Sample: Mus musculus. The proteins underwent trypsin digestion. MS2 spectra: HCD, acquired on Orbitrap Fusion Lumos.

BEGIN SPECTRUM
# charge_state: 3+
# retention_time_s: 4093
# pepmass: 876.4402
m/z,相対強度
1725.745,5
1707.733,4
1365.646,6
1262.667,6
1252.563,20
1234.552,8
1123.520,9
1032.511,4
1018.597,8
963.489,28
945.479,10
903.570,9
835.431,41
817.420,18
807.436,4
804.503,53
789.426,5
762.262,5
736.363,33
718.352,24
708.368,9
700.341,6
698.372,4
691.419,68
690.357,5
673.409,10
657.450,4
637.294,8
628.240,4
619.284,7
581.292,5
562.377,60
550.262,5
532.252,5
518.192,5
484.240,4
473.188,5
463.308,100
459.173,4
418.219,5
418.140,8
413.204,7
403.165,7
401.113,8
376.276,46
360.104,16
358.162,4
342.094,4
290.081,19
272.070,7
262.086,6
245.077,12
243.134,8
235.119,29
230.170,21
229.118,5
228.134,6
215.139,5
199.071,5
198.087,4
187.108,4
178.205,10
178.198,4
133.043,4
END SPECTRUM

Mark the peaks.
376.276 (y1), 463.308 (y2), 562.377 (y3), 691.419 (y4), 804.503 (y5), 903.570 (y6), 1018.597 (y7), 1262.667 (y9), 235.119 (b2), 550.262 (b5), 637.294 (b6), 736.363 (b7), 835.431 (b8), 418.219 (b8++), 963.489 (b9), 1123.520 (b10), 1252.563 (b11), 1365.646 (b12), 673.409 (y4-H2O), 532.252 (b5-H2O), 619.284 (b6-H2O), 718.352 (b7-H2O), 817.420 (b8-H2O), 945.479 (b9-H2O), 1234.552 (b11-H2O), 708.368 (a7), 807.436 (a8), 187.108 (int SV), 215.139 (int EI-CO), 228.134 (int VQ), 229.118 (int VE), 243.134 (int EI), 245.077 (int DE), 262.086 (int C[Carbamidomethyl]E-CO), 272.070 (int C[Carbamidomethyl]E-H2O), 290.081 (int C[Carbamidomethyl]E), 342.094 (int DED-H2O), 358.162 (int EID), 360.104 (int DED), 403.165 (int C[Carbamidomethyl]EI), 413.204 (int PSVE), 418.140 (int QC[Carbamidomethyl]E), 459.173 (int DEDV), 473.188 (int IDED), 518.192 (int C[Carbamidomethyl]EID), 133.043 (immonium C(cam)), 230.170 (tag ion)

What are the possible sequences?
HPSVESVVQC[Carbamidomethyl]EIDEDVIEVSK[TMT6plex] (confident)

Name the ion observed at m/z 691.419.
m/z 691.419 is identified as y4, representing the last 4 residues (EVSK), charge 1+.

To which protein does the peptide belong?
Spermidine synthase (Srm, Q64674), residues 114 to 134.

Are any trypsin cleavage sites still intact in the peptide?
No, none.